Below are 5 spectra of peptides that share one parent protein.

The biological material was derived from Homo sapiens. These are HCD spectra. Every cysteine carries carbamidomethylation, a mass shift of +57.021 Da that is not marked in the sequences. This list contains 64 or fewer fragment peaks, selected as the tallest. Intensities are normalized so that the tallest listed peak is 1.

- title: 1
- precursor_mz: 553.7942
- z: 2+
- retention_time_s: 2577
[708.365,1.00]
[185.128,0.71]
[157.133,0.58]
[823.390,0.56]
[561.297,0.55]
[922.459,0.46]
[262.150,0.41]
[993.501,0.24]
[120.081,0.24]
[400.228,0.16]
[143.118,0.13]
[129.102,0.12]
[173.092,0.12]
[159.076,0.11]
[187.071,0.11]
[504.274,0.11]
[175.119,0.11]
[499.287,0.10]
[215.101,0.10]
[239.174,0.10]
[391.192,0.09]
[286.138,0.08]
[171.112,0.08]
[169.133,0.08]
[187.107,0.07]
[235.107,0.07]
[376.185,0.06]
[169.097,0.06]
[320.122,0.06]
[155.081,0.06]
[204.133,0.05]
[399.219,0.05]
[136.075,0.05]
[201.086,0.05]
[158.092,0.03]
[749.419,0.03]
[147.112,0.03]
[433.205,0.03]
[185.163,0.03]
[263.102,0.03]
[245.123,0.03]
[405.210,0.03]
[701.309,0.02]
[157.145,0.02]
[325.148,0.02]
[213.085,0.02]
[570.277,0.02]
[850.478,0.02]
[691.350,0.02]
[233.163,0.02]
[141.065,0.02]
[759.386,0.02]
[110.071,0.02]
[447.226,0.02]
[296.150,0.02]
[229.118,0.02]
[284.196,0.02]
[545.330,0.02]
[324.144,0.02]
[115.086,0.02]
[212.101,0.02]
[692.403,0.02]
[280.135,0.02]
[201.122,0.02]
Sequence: IAVDFGLESR
Conf.: 99%
Runners-up: none found
Peak annotations:
m/z 175.119: y1 +R
m/z 262.150: y2 +S
m/z 391.192: y3 +E
m/z 504.274: y4 +L
m/z 561.297: y5 +G
m/z 708.365: y6 +F
m/z 823.390: y7 +D
m/z 922.459: y8 +V
m/z 993.501: y9 +A
m/z 185.128: b2 +IA
m/z 284.196: b3 +V
m/z 399.219: b4 +D
m/z 158.092: y1-NH3
m/z 245.123: y2-NH3
m/z 157.133: a2
m/z 143.118: internal AV-CO
m/z 171.112: internal AV
m/z 187.107: internal VD-CO
m/z 215.101: internal VD
m/z 235.107: internal DF-CO
m/z 263.102: internal DF
m/z 286.138: internal AVD
m/z 320.122: internal DFG
m/z 433.205: internal AVDF
m/z 120.081: imm. F

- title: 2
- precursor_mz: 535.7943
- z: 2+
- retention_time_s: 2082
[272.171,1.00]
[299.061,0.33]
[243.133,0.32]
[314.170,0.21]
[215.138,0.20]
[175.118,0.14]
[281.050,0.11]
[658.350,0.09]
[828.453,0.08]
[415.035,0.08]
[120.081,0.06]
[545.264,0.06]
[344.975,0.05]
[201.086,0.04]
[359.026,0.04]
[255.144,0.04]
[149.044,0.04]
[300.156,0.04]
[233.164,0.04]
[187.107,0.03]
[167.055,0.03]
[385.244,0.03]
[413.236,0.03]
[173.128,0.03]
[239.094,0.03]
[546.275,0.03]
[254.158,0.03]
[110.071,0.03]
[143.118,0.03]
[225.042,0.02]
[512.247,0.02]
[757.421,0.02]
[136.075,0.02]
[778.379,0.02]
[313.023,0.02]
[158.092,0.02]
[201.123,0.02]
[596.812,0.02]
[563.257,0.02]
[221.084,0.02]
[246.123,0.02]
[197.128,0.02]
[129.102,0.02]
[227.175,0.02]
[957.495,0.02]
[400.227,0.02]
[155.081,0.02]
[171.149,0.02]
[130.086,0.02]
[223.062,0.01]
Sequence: IEAVLSADPR
Conf.: 99%
Runners-up: none found
Peak annotations:
m/z 175.118: y1 +R
m/z 272.171: y2 +P
m/z 545.264: y5 +SAD
m/z 658.350: y6 +L
m/z 757.421: y7 +V
m/z 828.453: y8 +A
m/z 957.495: y9 +E
m/z 243.133: b2 +IE
m/z 314.170: b3 +A
m/z 413.236: b4 +V
m/z 158.092: y1-NH3
m/z 254.158: y2-H2O
m/z 255.144: y2-NH3
m/z 215.138: a2
m/z 385.244: a4
m/z 173.128: internal LS-CO
m/z 201.086: internal EA
m/z 201.123: internal LS
m/z 300.156: internal EAV

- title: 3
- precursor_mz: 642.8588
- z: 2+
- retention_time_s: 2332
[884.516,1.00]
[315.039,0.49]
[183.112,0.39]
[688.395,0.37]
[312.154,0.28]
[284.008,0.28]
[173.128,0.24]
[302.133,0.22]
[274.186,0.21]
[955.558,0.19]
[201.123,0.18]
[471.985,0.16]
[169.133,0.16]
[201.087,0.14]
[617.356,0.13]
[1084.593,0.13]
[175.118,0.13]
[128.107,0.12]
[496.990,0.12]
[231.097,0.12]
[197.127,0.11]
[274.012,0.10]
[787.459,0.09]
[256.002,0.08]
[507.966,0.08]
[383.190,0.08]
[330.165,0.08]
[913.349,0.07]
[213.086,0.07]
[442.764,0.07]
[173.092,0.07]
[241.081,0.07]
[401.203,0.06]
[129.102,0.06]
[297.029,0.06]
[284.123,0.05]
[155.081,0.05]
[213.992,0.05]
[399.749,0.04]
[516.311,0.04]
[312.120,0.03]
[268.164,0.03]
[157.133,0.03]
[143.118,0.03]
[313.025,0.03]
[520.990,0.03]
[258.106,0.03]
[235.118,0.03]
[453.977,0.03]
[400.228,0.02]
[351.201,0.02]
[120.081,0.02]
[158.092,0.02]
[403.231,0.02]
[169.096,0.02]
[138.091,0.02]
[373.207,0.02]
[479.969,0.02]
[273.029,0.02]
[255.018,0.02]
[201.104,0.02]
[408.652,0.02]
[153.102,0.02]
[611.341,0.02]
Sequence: VTEAPVATLEVR
Conf.: 99%
Runners-up: none found
Peak annotations:
m/z 175.118: y1 +R
m/z 274.186: y2 +V
m/z 403.231: y3 +E
m/z 516.311: y4 +L
m/z 617.356: y5 +T
m/z 688.395: y6 +A
m/z 787.459: y7 +V
m/z 884.516: y8 +P
m/z 442.764: y8^2+
m/z 955.558: y9 +A
m/z 1084.593: y10 +E
m/z 201.123: b2 +VT
m/z 330.165: b3 +E
m/z 401.203: b4 +A
m/z 158.092: y1-NH3
m/z 183.112: b2-H2O
m/z 312.154: b3-H2O
m/z 383.190: b4-H2O
m/z 173.128: a2
m/z 373.207: a4
m/z 155.081: internal AT-H2O
m/z 169.096: internal AP
m/z 169.133: internal PV-CO
m/z 173.092: internal AT
m/z 197.127: internal PV
m/z 201.087: internal EA
m/z 213.086: internal TE-H2O
m/z 231.097: internal TE
m/z 268.164: internal APV
m/z 284.123: internal TEA-H2O
m/z 302.133: internal TEA
m/z 611.341: internal PVATLE

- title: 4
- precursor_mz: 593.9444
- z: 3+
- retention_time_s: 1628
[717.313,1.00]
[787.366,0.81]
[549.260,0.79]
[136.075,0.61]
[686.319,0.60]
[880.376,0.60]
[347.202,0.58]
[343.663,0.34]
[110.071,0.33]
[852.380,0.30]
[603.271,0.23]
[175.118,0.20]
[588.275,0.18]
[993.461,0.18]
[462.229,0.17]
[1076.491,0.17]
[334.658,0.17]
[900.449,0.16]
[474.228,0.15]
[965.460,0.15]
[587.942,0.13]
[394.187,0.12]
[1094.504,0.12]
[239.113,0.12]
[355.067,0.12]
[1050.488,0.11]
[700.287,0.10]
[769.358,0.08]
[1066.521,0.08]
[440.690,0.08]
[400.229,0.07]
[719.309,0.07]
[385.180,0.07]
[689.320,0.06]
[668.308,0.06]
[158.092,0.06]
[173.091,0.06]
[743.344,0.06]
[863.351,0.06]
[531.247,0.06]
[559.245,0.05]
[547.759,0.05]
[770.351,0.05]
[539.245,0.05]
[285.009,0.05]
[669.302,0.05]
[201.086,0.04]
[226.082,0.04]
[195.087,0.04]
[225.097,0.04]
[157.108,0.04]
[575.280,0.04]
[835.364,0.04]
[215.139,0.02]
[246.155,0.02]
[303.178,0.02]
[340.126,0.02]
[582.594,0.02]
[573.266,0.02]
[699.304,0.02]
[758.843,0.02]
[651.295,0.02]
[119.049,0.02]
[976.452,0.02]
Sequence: RTSEENYLTHSDTAR
Conf.: 99%
Runners-up: none found
Peak annotations:
m/z 175.118: y1 +R
m/z 246.155: y2 +A
m/z 347.202: y3 +T
m/z 462.229: y4 +D
m/z 549.260: y5 +S
m/z 686.319: y6 +H
m/z 343.663: y6^2+
m/z 787.366: y7 +T
m/z 394.187: y7^2+
m/z 900.449: y8 +L
m/z 474.228: b4
m/z 603.271: b5 +E
m/z 717.313: b6 +N
m/z 880.376: b7 +Y
m/z 440.690: b7^2+
m/z 993.461: b8 +L
m/z 1094.504: b9 +T
m/z 547.759: b9^2+
m/z 157.108: y1-H2O
m/z 158.092: y1-NH3
m/z 531.247: y5-H2O
m/z 668.308: y6-H2O
m/z 334.658: y6-H2O^2+
m/z 769.358: y7-H2O
m/z 385.180: y7-H2O^2+
m/z 699.304: b6-H2O
m/z 700.287: b6-NH3
m/z 863.351: b7-NH3
m/z 1076.491: b9-H2O
m/z 539.245: b9-NH3^2+
m/z 651.295: b11-NH3^2+
m/z 575.280: a5
m/z 689.320: a6
m/z 852.380: a7
m/z 965.460: a8
m/z 587.942: parent-H2O^3+
m/z 588.275: parent-NH3^3+
m/z 173.091: internal TA
m/z 215.139: internal LT
m/z 225.097: internal HS
m/z 239.113: internal TH
m/z 340.126: internal HSD
m/z 110.071: imm. H
m/z 136.075: imm. Y

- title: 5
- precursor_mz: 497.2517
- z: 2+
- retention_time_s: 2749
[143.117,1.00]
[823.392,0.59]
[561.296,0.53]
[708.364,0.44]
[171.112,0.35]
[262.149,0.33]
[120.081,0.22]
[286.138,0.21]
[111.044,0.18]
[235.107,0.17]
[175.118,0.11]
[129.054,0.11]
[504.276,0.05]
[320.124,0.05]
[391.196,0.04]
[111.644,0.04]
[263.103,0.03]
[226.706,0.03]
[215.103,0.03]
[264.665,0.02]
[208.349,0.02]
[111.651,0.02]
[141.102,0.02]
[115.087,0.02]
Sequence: AVDFGLESR
Conf.: 99%
Runners-up: none found
Peak annotations:
m/z 175.118: y1 +R
m/z 262.149: y2 +S
m/z 391.196: y3 +E
m/z 504.276: y4 +L
m/z 561.296: y5 +G
m/z 708.364: y6 +F
m/z 823.392: y7 +D
m/z 171.112: b2 +AV
m/z 286.138: b3 +D
m/z 143.117: a2
m/z 215.103: internal VD
m/z 235.107: internal DF-CO
m/z 263.103: internal DF
m/z 320.124: internal DFG
m/z 120.081: imm. F

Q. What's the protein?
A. tRNA (adenine(37)-N6)-methyltransferase (TRMO, Q9BU70).

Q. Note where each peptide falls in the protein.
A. RTSEENYLTHSDTAR (225-239), IAVDFGLESR (250-259), AVDFGLESR (251-259), VTEAPVATLEVR (329-340), IEAVLSADPR (375-384).

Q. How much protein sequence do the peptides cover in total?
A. A total of 47 of 441 residues (11%).